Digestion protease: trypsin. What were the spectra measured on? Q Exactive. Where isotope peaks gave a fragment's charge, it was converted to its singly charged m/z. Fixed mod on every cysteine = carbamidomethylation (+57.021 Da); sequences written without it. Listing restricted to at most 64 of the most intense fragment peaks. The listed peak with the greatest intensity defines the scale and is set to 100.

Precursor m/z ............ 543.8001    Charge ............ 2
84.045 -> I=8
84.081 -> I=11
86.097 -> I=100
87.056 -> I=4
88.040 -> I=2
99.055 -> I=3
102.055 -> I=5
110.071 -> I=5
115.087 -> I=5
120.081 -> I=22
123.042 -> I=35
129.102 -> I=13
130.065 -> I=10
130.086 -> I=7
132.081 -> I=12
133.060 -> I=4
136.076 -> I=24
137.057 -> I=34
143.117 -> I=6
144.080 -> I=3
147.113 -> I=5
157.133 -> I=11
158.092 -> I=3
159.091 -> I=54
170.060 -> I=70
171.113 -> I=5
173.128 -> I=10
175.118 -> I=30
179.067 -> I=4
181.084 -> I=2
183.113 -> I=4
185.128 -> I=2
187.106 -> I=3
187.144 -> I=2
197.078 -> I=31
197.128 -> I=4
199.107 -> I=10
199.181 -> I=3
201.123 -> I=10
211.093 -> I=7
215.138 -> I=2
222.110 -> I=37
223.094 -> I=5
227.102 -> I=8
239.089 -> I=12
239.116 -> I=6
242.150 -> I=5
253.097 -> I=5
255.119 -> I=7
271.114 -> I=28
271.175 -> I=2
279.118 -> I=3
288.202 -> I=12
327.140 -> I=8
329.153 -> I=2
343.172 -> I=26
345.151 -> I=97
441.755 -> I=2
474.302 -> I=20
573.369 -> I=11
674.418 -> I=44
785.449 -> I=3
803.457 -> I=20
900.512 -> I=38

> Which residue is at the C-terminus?
Arginine, R.

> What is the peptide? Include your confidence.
{"WPETVSVIR": "confident, 99%"}

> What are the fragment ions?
{"y1": 175.12, "y2": 288.20, "y4": 474.30, "y5": 573.37, "y6": 674.42, "y7": 803.46, "y8": 900.51, "y1-NH3": 158.09, "y2-NH3": 271.18, "y7-H2O": 785.45, "y8-H2O 2+": 441.76, "imm(E-H2O)": 84.05, "imm(L/I)": 86.10, "imm(E)": 102.06, "imm(W)": 159.09}